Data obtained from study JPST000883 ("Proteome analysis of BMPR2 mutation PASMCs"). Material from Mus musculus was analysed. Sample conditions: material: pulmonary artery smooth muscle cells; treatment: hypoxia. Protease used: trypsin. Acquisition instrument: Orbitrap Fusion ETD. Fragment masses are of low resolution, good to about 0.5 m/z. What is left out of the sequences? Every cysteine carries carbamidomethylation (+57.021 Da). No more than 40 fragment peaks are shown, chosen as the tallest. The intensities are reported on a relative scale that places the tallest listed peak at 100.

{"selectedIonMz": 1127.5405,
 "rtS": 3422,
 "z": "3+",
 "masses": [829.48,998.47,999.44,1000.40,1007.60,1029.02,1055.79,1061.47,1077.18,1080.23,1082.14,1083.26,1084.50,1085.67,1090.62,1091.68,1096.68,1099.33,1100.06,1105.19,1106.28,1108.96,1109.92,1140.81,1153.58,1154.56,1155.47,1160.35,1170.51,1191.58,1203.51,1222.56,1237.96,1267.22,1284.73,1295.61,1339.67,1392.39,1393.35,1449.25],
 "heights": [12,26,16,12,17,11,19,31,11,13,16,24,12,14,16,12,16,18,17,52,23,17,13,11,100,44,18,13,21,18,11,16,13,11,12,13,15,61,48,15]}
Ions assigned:
* 1153.58 = y(11)
* 1339.67 = y(13) +SV
* 1392.39 = y(26)++
* 1222.56 = b(12)
* 829.48 = b(16)-H2O++
* 1105.19 = b(21)-H2O++
* 1154.56 = y(11) M+1
Peptide call: SGTHTLPVEQGDMQGHFSMSVPVESDIAPVAR with an M+1 precursor
Certainty: toss-up, 55%
Observed mass: 3379.600 Da (M+1 peak)